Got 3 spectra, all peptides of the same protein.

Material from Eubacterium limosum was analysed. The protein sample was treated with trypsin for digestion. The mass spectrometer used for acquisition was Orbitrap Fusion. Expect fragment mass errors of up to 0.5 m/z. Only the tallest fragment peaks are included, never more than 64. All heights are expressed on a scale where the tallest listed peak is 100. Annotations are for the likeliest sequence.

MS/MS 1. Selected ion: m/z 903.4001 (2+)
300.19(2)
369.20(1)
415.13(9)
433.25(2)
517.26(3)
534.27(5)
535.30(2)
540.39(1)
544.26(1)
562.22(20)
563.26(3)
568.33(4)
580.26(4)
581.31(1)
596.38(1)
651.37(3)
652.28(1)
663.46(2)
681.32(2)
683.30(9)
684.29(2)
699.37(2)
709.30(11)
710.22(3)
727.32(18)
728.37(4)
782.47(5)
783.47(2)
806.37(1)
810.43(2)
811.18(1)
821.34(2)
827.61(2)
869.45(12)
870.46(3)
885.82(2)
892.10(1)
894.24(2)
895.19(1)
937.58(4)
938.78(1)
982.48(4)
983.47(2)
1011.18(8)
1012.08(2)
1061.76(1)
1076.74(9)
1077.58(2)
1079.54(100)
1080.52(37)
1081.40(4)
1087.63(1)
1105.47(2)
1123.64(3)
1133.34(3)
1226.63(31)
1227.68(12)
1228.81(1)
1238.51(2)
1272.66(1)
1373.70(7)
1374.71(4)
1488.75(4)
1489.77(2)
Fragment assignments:
ion	m/z
y4+	568.33
y5+ +D	683.30
y6+ +V	782.47
y7+ +S	869.45
y8+ +L	982.48
y9+ +P	1079.54
y10+ +F	1226.63
y12+ +DF	1488.75
b5+	580.26
b6+ +F	727.32
b8+ +PL	937.58
b10+ +SV	1123.64
b11+ +D	1238.51
b4-H2O+	415.13
b5-H2O+	562.22
b6-H2O+	709.30
b7-H2O+	806.37
b5+ M+1	581.31
y5+ M+1	684.29
b6-H2O+ M+1	710.22
b6+ M+1	728.37
y6+ M+1	783.47
y7+ M+1	870.46
b8+ M+1	938.78
y8+ M+1	983.47
y9+ M+1	1080.52
y10+ M+1	1227.68
y12+ M+1	1489.77
Potential peptides:
#1 EGMDFFPLSVDYEEK (firm)

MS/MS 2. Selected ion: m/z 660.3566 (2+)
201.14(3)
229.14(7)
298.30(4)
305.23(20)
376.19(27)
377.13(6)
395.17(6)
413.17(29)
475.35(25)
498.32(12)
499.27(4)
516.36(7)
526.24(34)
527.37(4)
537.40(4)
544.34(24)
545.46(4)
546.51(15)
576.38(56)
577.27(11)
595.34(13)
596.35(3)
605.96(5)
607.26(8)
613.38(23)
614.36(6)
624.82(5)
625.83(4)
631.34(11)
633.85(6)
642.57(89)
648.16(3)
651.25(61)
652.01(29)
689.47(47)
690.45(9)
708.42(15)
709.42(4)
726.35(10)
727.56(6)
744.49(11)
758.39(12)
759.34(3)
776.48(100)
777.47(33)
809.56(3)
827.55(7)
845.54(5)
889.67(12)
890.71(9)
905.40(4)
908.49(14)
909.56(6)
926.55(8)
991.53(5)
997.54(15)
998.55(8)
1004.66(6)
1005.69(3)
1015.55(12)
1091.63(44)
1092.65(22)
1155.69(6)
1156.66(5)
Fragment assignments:
ion	m/z
y3+ +GTK	305.23
y4+ +A	376.19
y5+ +V	475.35
y6+ +T	576.38
y7+ +L	689.47
y8+ +S	776.48
y9+ +L	889.67
y10+ +D	1004.66
y11+ +S	1091.63
y11++	546.51
b2+ +EV	229.14
b5+ +SDL	544.34
b6+ +S	631.34
b7+ +L	744.49
b8+ +T	845.54
b10+ +VA	1015.55
y8-H2O+	758.39
b3-H2O+	298.30
b4-H2O+	413.17
b5-H2O+	526.24
b6-H2O+	613.38
b7-H2O+	726.35
b8-H2O+	827.55
b9-H2O+	926.55
b10-H2O+	997.54
b12-H2O+	1155.69
a2+	201.14
a5+	516.36
prec-H2O++	651.25
y4+ M+1	377.13
b5-H2O+ M+1	527.37
b5+ M+1	545.46
y6+ M+1	577.27
y7+ M+1	690.45
y8-H2O+ M+1	759.34
y8+ M+1	777.47
y9+ M+1	890.71
y10+ M+1	1005.69
y11+ M+1	1092.65
Potential peptides:
#1 EVSDLSLTVAGTK (firm)

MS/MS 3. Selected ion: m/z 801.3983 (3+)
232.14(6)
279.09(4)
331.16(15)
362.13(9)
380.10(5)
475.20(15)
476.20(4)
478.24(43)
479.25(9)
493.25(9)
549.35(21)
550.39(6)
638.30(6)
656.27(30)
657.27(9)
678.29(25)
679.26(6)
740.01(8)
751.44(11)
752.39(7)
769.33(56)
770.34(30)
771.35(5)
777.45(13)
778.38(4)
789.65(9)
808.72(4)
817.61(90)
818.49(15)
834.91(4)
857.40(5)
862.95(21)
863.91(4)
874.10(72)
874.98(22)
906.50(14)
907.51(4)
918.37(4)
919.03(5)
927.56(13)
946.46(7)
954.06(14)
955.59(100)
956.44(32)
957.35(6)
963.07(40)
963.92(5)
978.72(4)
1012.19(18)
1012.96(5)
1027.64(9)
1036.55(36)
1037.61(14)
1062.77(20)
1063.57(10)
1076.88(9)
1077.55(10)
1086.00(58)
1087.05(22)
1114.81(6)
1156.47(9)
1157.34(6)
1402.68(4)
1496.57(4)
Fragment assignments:
ion	m/z
y2+ +GR	232.14
y3+ +V	331.16
y4+ +F	478.24
y5+ +A	549.35
y6+ +E	678.29
y7+ +V	777.45
y8+ +E	906.50
y15++	817.61
y16++ +L	874.10
y17++ +Y	955.59
y18++ +L	1012.19
y19++ +T	1062.77
b2+ +DY	279.09
b3+ +T	380.10
b4+ +L	493.25
b5+ +Y	656.27
b6+ +L	769.33
b13+	1496.57
b15++ +EV	862.95
b16++ +E	927.56
b17++ +A	963.07
b18++ +F	1036.55
b19++ +V	1086.00
b20++ +G	1114.81
y17-H2O++	946.46
b3-H2O+	362.13
b4-H2O+	475.20
b5-H2O+	638.30
b6-H2O+	751.44
b13-H2O++	740.01
b16-H2O++	918.37
b17-H2O++	954.06
b18-H2O++	1027.64
b4-H2O+ M+1	476.20
y4+ M+1	479.25
y5+ M+1	550.39
b5+ M+1	657.27
y6+ M+1	679.26
b6-H2O+ M+1	752.39
b6+ M+1	770.34
y7+ M+1	778.38
y8+ M+1	907.51
Potential peptides:
#1 DYTLYLPTDELTAEVEAFVGR (firm)

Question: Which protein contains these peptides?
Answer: Polyribonucleotide nucleotidyltransferase (pnp, A0AAC9QWQ6).

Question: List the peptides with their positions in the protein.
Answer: EGMDFFPLSVDYEEK (49-63), EVSDLSLTVAGTK (168-180), DYTLYLPTDELTAEVEAFVGR (229-249).

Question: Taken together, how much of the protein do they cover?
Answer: Coverage 7% (49/692 residues).